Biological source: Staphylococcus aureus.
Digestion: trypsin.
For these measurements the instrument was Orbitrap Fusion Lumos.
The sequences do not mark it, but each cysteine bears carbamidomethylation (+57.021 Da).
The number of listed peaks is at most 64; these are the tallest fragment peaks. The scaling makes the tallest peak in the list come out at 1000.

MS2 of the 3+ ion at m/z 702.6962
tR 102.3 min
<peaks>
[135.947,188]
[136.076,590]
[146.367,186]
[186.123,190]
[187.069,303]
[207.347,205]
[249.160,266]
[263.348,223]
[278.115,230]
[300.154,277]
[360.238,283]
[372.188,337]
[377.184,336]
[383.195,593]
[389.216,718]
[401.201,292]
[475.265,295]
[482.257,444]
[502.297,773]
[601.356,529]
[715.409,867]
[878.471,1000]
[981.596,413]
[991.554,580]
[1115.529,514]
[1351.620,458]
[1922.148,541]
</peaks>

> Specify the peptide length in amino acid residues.
It has 19 residues.

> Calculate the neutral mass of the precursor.
Take the m/z, subtract 1.00728, multiply what remains by 3, and you get 2105.067 Da.

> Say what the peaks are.
ion	m/z
imm(Y)	136.076
b2	187.069
int. YN	278.115
b3	300.154
y3-NH3	372.188
b4-H2O	383.195
y3	389.216
b4	401.201
b5-H2O	482.257
y4	502.297
y5	601.356
y6	715.409
y7	878.471
y8	991.554
b11	1115.529

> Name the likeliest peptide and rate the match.
ADITVVNDTGELYNVINQK
Certainty: confident, 99%